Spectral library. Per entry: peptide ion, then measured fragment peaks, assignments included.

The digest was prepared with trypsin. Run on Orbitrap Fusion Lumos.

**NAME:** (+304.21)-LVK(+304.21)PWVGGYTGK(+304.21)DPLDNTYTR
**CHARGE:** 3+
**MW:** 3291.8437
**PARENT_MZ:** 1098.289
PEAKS
(226.812,4),
(226.827,11),
(230.169,9),
(233.179,8),
(276.166,3) [y2],
(305.213,12) [cleaved tag],
(388.287,5),
(390.303,6) [a1],
(418.298,23) [b1],
(439.227,3) [y3],
(461.303,3),
(461.340,3),
(475.337,13) [b3 2+],
(517.366,18) [b2],
(532.377,3) [internal VK(+304.21)],
(540.276,4) [y4],
(602.906,4),
(616.903,11) [b5 2+],
(654.318,52) [y5],
(666.435,9) [b6 2+],
(769.346,8) [y6],
(788.530,3),
(789.527,7),
(793.547,3),
(794.548,5),
(795.550,5),
(804.991,3) [b9 2+],
(843.445,3),
(921.676,5) [a3],
(949.668,32) [b3],
(953.488,4),
(963.461,4),
(979.481,100) [y8],
(1084.274,6),
(1092.949,18),
(1094.515,4) [y9],
(1100.677,3),
(1157.686,14) [b13 2+],
(1158.189,46),
(1172.594,4) [y18 2+],
(1173.098,15),
(1232.805,3) [b5],
(1311.683,3),
(1320.771,12),
(1331.866,4) [b6],
(1332.870,4) [b6 13C],
(1365.708,7),
(1389.243,6),
(1438.788,4),
(1439.269,6),
(1495.306,2),
(1558.852,10),
(1566.866,21),
(1567.360,56),
(1685.884,2),
(1691.892,3),
(1961.966,2),
(1962.977,8),
(2062.024,3),
(2154.242,4),
(2155.237,7),
(2160.265,6),
(2345.170,8),
(2982.088,4)
END
Estimated confidence: 99%

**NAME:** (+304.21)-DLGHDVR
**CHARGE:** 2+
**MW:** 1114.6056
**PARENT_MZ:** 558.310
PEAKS
(175.119,16) [y1],
(226.822,24),
(230.170,3),
(233.182,2),
(243.366,2),
(253.093,4) [internal HD],
(257.160,3) [y2-NH3],
(274.187,100) [y2],
(305.215,4) [cleaved tag],
(308.170,2) [internal LGH],
(350.210,4),
(364.207,5) [b4 2+],
(366.696,2),
(372.187,2) [y3-NH3],
(380.340,2),
(385.729,3),
(389.214,5) [y3],
(419.423,2),
(420.241,15) [b1],
(421.719,22) [b5 2+],
(423.198,4) [internal LGHD],
(451.321,3),
(495.273,2),
(528.299,2),
(533.326,4) [b2],
(549.795,4) [p-NH3 2+],
(581.304,4),
(583.293,2) [y5],
(590.346,10) [b3],
(648.460,2),
(678.365,2) [y6-H2O],
(679.355,3) [y6-NH3],
(683.413,2),
(696.377,39) [y6],
(699.411,3) [a4],
(727.403,3) [b4],
(744.432,2),
(745.251,2),
(770.448,3),
(780.365,2),
(791.504,2),
(794.388,2),
(811.404,2),
(842.431,39) [b5],
(883.440,2),
(886.441,3),
(937.444,7),
(954.470,28),
(955.471,35),
(956.456,8),
(958.480,28),
(960.492,17),
(960.629,6)
END
Estimated confidence: 99%

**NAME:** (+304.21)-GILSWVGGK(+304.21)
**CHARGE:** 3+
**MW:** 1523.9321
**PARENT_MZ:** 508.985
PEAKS
(159.091,53) [Imm-W],
(187.086,6),
(217.133,5),
(226.812,4),
(226.828,7),
(230.169,5),
(233.181,3),
(241.133,2),
(246.123,3) [internal SW-CO],
(256.108,2) [internal SW-H2O],
(258.160,3),
(274.118,4) [internal SW],
(302.150,3),
(305.214,5) [cleaved tag],
(323.224,2),
(329.216,2),
(338.221,1),
(348.257,1),
(359.170,3),
(362.235,9) [b1],
(376.251,8),
(388.289,3),
(422.255,2),
(447.324,9) [a2],
(451.320,28) [y1],
(461.341,2),
(474.318,2),
(475.319,32) [b2],
(489.335,24),
(560.409,4) [a3],
(564.358,4),
(564.407,2),
(565.362,100) [y3],
(574.425,2),
(588.403,35) [b3],
(602.419,23),
(621.424,4),
(647.439,7) [a4],
(657.425,43) [b4-H2O],
(664.431,13) [y4],
(675.435,67) [b4],
(678.447,10),
(714.447,2),
(732.457,5),
(744.456,2),
(745.395,1),
(799.514,2),
(803.531,3),
(815.510,3),
(825.513,3),
(831.520,4),
(833.521,11) [a5],
(843.504,9) [b5-H2O],
(861.514,10) [b5]
END
Estimated confidence: 99%